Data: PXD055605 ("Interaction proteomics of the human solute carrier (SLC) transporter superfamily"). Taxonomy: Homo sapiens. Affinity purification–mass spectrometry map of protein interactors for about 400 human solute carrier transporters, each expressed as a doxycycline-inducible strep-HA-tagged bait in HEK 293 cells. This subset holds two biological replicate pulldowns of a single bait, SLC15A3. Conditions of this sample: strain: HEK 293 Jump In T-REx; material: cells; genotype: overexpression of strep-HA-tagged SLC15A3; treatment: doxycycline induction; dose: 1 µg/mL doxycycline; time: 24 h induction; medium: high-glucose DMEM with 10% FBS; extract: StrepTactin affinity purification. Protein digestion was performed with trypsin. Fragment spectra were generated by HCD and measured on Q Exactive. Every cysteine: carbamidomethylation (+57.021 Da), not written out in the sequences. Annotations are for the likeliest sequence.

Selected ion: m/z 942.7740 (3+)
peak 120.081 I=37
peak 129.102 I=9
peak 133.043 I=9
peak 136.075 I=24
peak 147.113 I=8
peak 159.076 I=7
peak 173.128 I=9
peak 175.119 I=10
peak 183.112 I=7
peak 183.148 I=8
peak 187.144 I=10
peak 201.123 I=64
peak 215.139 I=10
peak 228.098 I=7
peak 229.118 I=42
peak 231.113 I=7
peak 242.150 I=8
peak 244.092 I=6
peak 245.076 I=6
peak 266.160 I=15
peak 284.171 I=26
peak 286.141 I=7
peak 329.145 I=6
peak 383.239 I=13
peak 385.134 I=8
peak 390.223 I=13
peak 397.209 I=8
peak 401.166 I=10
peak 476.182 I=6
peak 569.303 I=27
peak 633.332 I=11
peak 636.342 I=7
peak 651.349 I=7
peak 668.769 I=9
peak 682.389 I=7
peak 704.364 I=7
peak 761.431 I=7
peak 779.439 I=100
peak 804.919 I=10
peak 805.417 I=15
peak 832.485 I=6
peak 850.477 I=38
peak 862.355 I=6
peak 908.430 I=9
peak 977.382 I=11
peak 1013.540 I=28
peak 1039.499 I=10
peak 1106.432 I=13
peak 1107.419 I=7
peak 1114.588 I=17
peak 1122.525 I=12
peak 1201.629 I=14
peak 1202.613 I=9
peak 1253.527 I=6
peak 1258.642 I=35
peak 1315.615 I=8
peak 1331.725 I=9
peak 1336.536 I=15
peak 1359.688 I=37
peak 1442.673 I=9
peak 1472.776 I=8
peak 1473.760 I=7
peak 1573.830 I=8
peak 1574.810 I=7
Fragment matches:
120.081	Imm-F
129.102	y1-H2O
133.043	Imm-C(cam)
136.075	Imm-Y
147.113	y1
159.076	int. TG
187.144	int. TI-CO
201.123	a2
215.139	int. TI
229.118	b2
245.076	int. N(deam)E
266.160	y2-H2O
284.171	y2
286.141	b3
383.239	y3
390.223	y7 2+
397.209	int. PIGE
401.166	b4
476.182	int. CSLN(deam)
569.303	y5
633.332	int. PIGEVH
682.389	y6
761.431	y7-H2O
779.439	y7
850.477	y8
862.355	b8
977.382	b9
1013.540	y9
1106.432	b10
1114.588	y10
1201.629	y11
1258.642	y12
1336.536	b12-H2O
1359.688	y13
1472.776	y14
1573.830	y15
Top candidate: VEGDTCSLN(deam)EFTITGSTYAPIGEVHK
ID confidence: 0.95
Alternatives: none
PTMs: deamidation on N9
Precursor mass error: -2.3 ppm
Matched intensity: 76%
Bond coverage: 20 of 25
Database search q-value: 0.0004
Protein match: Sarcoplasmic/endoplasmic reticulum calcium ATPase 2 (ATP2A2, P16615)
Residues: 372-397
Taxon: Homo sapiens
Measured neutral mass: 2825.300 Da